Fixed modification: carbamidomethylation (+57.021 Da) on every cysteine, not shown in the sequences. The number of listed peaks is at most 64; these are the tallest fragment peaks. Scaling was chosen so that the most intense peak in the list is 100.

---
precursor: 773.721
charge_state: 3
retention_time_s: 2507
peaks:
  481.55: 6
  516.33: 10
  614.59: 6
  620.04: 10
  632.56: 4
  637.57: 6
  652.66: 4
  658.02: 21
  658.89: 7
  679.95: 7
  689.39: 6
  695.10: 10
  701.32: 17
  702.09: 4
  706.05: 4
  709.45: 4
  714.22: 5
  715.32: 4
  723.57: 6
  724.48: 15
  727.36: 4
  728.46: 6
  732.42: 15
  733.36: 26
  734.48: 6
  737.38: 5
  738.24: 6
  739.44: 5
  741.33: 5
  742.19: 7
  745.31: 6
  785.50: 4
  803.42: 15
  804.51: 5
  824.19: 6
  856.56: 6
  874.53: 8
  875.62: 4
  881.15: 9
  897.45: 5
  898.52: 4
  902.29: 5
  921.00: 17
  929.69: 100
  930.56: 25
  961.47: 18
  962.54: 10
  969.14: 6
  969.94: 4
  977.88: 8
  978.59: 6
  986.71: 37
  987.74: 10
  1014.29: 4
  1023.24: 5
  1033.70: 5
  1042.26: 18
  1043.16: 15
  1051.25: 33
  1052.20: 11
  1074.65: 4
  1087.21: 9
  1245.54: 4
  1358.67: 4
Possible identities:
1. SMENPNVTKDELSAATDKLQK - very strong, 99%
Modified residues: none | Molecular formula: C96H163N27O37S | Theoretical neutral mass: 2318.1424 Da | Share of listed intensity explained: 55% | Bond coverage: 11 of 20 | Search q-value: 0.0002 | Order not fixed by the main ion series: S1-M2, N6-E11, T16-D17, K18-Q20
Fragment ions: y4 = 516.33 | y6 = 732.42 | y7 = 803.42 | y8 = 874.53 | y9 = 961.47 | y10 = 1074.65 | y16++ = 881.15 | y17++ = 929.69 | y17+++ = 620.04 | y18++ = 986.71 | y18+++ = 658.02 | y19++ = 1051.25 | y19+++ = 701.32 | b11 = 1245.54 | b12 = 1358.67 | b12++ = 679.95 | b17++ = 902.29 | b20++ = 1087.21 | y8-H2O = 856.56 | y19-H2O++ = 1042.26 | y7 isotope = 804.51 | y8 isotope = 875.62 | y9 isotope = 962.54

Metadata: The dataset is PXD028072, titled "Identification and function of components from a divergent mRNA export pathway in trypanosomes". Origin (species): Trypanosoma cruzi Dm28c. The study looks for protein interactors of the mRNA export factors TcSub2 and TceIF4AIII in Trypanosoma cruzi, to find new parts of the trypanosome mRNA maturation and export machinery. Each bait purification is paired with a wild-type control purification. The sample: strain: Dm28c; genotype: wild type. The peptides result from digestion with trypsin. Acquired on LTQ Orbitrap XL ETD. Fragment tolerance: 0.5 m/z.